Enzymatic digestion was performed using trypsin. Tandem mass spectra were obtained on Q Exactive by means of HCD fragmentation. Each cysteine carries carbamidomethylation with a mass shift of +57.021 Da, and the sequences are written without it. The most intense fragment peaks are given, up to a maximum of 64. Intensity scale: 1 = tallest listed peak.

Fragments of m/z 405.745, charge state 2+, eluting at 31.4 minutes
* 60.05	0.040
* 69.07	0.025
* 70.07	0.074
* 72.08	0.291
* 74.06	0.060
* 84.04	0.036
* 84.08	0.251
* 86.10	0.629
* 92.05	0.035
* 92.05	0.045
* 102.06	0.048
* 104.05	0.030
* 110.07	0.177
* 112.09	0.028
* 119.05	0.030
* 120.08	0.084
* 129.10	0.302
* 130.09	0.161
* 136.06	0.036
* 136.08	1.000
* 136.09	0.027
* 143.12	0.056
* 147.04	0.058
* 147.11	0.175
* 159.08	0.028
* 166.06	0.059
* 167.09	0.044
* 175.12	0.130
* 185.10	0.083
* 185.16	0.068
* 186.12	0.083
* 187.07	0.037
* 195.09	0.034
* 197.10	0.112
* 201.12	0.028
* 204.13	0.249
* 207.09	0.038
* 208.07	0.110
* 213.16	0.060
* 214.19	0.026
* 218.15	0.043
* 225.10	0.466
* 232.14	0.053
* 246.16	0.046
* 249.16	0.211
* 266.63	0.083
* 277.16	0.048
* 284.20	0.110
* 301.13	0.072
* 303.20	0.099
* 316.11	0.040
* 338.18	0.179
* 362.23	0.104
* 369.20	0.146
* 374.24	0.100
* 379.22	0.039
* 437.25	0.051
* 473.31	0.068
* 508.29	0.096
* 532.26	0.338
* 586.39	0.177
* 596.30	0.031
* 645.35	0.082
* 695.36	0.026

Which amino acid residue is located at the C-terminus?
The residue is lysine (K).

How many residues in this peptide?
Residues: 8.

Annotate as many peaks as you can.
imm L/I 86.10; b2 225.10; y1-H2O 129.10; imm V 72.08; imm K-NH3 84.08; y2 204.13; b3 338.18; y6 586.39; imm H 110.07; y1 147.11; y1-NH3 130.09; a2 197.10; LVA internal 284.20; y7²⁺ 362.23; y4 374.24; y3 303.20; b5 508.29; y2-H2O 186.12; LV-CO internal 185.16; y5 473.31; LV internal 213.16; b4 437.25; a1 60.05; b2-H2O 207.09

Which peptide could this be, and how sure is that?
SHLVAVGK [99%]